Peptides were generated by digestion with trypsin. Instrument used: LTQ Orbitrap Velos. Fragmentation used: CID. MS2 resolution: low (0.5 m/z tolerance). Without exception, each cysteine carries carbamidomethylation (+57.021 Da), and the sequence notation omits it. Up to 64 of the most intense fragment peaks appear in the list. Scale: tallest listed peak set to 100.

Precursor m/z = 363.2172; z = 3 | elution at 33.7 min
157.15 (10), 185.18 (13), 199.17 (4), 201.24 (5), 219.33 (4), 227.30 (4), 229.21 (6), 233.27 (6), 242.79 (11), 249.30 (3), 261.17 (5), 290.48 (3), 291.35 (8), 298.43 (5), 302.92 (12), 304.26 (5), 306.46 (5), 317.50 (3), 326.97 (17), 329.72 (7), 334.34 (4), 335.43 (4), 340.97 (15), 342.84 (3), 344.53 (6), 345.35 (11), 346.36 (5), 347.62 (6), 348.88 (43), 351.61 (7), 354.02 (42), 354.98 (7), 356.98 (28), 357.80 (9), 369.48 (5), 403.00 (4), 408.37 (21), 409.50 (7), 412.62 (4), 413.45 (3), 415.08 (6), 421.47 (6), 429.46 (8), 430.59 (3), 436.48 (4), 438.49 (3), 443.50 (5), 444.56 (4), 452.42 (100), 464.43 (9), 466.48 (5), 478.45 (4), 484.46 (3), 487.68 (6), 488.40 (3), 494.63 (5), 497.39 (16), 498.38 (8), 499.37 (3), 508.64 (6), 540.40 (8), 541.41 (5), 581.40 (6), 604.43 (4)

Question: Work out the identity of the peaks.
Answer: y8++ = 452.42, b2+ = 185.18, b5+ = 497.39, a2+ = 157.15

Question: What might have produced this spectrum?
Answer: AIVNVIGMHK(+6) (99%)

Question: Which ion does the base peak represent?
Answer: Peak m/z 452.42 -> y8++: the last 8 residues (VNVIGMHK), charge 2+.

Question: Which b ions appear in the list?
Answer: b2 and b5.